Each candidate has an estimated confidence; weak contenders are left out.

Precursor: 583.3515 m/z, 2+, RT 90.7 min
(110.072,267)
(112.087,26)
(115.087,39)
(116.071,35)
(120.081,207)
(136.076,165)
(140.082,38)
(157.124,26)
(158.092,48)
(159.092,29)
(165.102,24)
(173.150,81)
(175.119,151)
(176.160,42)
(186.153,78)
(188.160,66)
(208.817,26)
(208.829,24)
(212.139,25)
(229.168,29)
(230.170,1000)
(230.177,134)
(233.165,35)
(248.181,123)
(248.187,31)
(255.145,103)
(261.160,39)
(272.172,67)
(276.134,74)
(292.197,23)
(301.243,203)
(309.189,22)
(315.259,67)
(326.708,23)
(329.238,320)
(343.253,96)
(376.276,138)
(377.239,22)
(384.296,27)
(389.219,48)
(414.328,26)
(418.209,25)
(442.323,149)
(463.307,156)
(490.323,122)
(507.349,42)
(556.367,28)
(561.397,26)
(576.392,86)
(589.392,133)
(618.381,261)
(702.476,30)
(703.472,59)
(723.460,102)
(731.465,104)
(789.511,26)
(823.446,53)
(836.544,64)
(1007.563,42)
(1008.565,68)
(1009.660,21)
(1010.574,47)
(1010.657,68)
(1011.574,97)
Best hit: [TMT6plex]-LFQLYPR (confidence 0.99)
Theoretical neutral mass: 1164.6858 Da
Precursor mass error: +2.3 ppm
Matched intensity: 44%
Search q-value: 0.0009
Source protein: Large ribosomal subunit protein mL41 (MRPL41, Q8IXM3)
Residues whose order the peaks leave open: none
Fragment assignments: {"112.087": "immonium R-NH3", "120.081": "immonium F", "136.076": "immonium Y", "158.092": "y1-NH3", "175.119": "y1", "230.170": "tag ion", "255.145": "y2-NH3", "272.172": "y2", "315.259": "a1", "343.253": "b1", "389.219": "FQL internal", "418.209": "y3-NH3", "490.323": "b2", "618.381": "b3", "703.472": "a4", "731.465": "b4", "823.446": "y6"}

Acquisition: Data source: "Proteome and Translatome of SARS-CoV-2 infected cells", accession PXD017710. Derived from Homo sapiens. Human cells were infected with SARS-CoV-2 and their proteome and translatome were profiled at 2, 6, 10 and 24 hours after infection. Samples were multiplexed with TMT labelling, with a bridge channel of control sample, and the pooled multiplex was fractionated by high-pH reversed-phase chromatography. Experimental condition: run type: fraction series; material: cells; fraction: 8. The proteins were cleaved with trypsin. Peptides were fragmented with HCD and the spectra were recorded on Q Exactive HF.